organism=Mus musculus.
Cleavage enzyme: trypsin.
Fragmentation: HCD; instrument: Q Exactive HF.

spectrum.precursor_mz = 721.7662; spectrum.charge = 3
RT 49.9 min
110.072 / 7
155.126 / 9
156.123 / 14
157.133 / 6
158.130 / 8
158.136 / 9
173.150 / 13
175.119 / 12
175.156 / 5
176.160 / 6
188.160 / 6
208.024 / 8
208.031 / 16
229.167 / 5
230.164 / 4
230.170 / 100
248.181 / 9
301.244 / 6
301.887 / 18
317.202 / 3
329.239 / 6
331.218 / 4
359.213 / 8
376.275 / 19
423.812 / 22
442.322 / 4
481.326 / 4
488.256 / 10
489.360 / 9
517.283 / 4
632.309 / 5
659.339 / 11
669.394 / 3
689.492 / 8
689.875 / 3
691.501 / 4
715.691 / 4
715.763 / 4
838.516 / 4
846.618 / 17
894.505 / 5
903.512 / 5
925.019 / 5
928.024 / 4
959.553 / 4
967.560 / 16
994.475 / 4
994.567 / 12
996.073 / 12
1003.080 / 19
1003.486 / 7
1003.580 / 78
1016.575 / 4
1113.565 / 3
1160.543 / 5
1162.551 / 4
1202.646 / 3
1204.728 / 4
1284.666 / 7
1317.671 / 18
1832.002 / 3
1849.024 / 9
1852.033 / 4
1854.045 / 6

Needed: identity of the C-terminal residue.
Lysine, i.e. K.

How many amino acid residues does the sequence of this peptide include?
Residue count: 11.

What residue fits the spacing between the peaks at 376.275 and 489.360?
Peak-to-peak difference 113.085; matches leucine or isoleucine (L/I), residue mass 113.084.

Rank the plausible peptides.
(tmt)-EENK(tmt)GGEDK(tmt)LK(tmt), very high

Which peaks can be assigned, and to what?
230.170 -> whole tag | 331.218 -> a1 | 359.213 -> b1 | 376.275 -> y1 | 423.812 -> y3^2 | 481.326 -> y4^2 | 488.256 -> b2 | 489.360 -> y2 | 659.339 -> b8^2 | 715.763 -> p-H2O^3 | 838.516 -> y9^2 | 846.618 -> y3 | 894.505 -> b10^2 | 959.553 -> b4 | 1016.575 -> b5 | 1202.646 -> b7 | 1204.728 -> y7 | 1317.671 -> b8

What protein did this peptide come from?
14-3-3 protein epsilon (Ywhae, P62259), residues 70 to 80.